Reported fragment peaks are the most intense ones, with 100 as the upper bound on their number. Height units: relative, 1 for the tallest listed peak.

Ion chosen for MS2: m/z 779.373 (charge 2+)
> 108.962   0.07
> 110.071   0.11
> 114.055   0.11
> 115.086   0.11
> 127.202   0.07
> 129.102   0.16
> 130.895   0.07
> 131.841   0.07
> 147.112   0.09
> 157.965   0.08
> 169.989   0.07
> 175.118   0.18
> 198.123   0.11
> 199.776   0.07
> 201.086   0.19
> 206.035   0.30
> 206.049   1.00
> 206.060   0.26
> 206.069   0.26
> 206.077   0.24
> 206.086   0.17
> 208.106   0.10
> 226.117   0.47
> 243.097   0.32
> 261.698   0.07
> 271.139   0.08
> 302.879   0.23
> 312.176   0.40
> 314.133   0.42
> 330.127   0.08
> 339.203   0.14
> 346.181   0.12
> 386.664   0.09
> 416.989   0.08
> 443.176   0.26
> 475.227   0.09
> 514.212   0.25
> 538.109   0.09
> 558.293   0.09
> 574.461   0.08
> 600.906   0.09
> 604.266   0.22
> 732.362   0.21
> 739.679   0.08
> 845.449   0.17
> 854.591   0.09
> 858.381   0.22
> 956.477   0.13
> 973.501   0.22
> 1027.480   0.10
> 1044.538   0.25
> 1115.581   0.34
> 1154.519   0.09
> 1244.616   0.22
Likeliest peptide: [+42.0106]-AEAEAAQLKEEGNR
Reliability: near certain, 99%
Alternative assignments: none
Formula: C63H104N20O26 | Monoisotopic mass: 1556.7431 Da | Share of listed intensity explained: 39% | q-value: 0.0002 | Species: Mus musculus | Observed mass: 1556.731 Da | Order not fixed by the main ion series: G12-N13
Fragment assignments:
175.12 y1
346.18 y3
475.23 y4
604.27 y5
732.36 y6
845.45 y7
973.50 y8
1044.54 y9
1115.58 y10
558.29 y10(2+)
1244.62 y11
114.06 b1
243.10 b2
314.13 b3
443.18 b4
514.21 b5
956.48 y8-NH3
271.14 internal AAQ
330.13 internal EAE

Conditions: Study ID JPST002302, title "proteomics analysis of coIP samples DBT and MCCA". Sample source (organism): Mus musculus. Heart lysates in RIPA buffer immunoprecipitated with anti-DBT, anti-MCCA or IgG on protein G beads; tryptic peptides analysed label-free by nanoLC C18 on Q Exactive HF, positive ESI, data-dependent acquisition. Experimental condition: genotype: wild type; treatment: anti-DBT antibody pull-down. Peptides were generated by digestion with trypsin. Fragmentation was done with HCD.